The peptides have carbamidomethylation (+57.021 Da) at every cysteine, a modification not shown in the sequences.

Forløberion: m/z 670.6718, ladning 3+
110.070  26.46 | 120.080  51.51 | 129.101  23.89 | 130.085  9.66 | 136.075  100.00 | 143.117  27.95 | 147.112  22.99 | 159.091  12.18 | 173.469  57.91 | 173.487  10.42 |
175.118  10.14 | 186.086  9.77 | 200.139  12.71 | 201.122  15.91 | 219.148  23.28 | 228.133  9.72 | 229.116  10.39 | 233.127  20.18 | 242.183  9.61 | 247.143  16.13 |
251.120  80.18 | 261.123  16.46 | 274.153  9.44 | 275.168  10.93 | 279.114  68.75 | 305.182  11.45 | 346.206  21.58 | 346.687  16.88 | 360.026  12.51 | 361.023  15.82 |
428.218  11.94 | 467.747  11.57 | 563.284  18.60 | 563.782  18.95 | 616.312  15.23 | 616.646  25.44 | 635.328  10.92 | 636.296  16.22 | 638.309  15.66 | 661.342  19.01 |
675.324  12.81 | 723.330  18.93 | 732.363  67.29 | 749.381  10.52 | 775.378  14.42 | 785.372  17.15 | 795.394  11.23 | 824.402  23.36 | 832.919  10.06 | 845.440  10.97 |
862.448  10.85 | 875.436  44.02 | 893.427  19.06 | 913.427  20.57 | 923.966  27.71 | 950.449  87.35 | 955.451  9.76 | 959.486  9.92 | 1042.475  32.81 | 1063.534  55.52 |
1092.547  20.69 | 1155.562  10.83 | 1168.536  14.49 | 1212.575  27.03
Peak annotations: {"y1": 147.112, "y3": 275.168, "y4": 346.206, "y6": 638.309, "y7": 785.372, "y9": 913.427, "y10": 1042.475, "y11": 1155.562, "y12": 1212.575, "y13++": 675.324, "y15++": 775.378, "y17++": 875.436, "y18++": 923.966, "y18+++": 616.312, "b2": 261.123, "b6": 661.342, "b8++": 428.218, "y1-H2O": 129.101, "y1-NH3": 130.085, "y2-H2O": 200.139, "y2-NH3": 201.122, "a2": 233.127, "Imm-H": 110.070, "Imm-F": 120.080, "Imm-Y": 136.075, "y18+++ isotope": 616.646}
Interpretation: YPSLSLHGIEGAFYEAGAK
Probability correct: 0.99
Modified residues: none | Mass error: +2.1 ppm | Cleavages seen: 13 of 18 | Measured neutral mass: 2008.994 Da

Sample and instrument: The sample analysed here came from Labeo rohita. Conditions of this sample: material: intestine tissue; treatment: vehicle (PBS injection); time: 48 hours post infection. Protein cleavage by trypsin. Instrument: Orbitrap Fusion, HCD.